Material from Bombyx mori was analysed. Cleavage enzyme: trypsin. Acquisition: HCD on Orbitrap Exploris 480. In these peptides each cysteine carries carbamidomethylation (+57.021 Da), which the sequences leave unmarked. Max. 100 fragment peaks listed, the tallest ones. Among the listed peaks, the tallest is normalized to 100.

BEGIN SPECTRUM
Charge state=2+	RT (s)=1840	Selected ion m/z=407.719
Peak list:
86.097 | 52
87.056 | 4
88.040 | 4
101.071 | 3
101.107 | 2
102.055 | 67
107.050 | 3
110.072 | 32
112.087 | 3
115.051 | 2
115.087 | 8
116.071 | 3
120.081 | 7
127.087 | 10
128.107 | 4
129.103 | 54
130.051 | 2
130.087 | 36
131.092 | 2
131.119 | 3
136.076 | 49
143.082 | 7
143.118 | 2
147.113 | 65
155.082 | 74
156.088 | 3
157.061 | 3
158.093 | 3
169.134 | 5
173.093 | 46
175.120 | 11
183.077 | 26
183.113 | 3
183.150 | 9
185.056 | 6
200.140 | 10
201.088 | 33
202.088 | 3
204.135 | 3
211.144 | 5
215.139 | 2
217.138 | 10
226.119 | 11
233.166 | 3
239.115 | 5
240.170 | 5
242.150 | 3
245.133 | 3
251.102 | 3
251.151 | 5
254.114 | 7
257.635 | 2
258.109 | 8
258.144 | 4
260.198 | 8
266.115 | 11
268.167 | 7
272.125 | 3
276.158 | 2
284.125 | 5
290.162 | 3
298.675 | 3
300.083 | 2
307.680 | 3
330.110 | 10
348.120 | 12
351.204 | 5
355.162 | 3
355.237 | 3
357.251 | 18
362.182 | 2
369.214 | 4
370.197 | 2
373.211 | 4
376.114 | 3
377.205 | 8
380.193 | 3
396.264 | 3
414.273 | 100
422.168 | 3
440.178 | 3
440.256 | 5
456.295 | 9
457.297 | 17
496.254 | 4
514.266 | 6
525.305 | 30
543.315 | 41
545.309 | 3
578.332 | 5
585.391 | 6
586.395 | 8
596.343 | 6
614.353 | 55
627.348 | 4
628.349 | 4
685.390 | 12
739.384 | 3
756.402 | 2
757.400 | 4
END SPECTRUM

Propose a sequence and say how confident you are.
EAAEGPLK, 0.99

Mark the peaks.
147.113 is y1 | 260.198 is y2 | 357.251 is y3 | 414.273 is y4 | 543.315 is y5 | 614.353 is y6 | 307.680 is y6^2 | 685.390 is y7 | 201.088 is b2 | 272.125 is b3 | 129.103 is y1-H2O | 130.087 is y1-NH3 | 396.264 is y4-H2O | 525.305 is y5-H2O | 596.343 is y6-H2O | 298.675 is y6-H2O^2 | 183.077 is b2-H2O | 254.114 is b3-H2O | 440.178 is b5-H2O | 102.055 is a1 | 173.093 is a2 | 115.087 is internal AA-CO | 127.087 is internal GP-CO | 143.082 is internal AA | 155.082 is internal GP | 183.150 is internal PL-CO | 211.144 is internal PL | 258.109 is internal AEG | 266.115 is internal EGP-H2O | 268.167 is internal GPL | 284.125 is internal EGP | 355.162 is internal AEGP | 86.097 is immonium L/I | 101.107 is immonium K | 131.092 is y1-NH3+i | 156.088 is internal GP+i

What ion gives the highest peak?
m/z 414.273, ion y4, the last 4 residues (GPLK), charge 1+.

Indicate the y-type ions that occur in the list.
y1, y2, y3, y4, y5, y6 and y7.

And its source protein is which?
Glyceraldehyde-3-phosphate dehydrogenase (BmGAPDH, Q1EPM0), residues 261 to 268 (not unique: other genes encoding it, 2).

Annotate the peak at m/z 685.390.
The ion y7 accounts for m/z 685.390: the last 7 residues (AAEGPLK), charge 1+.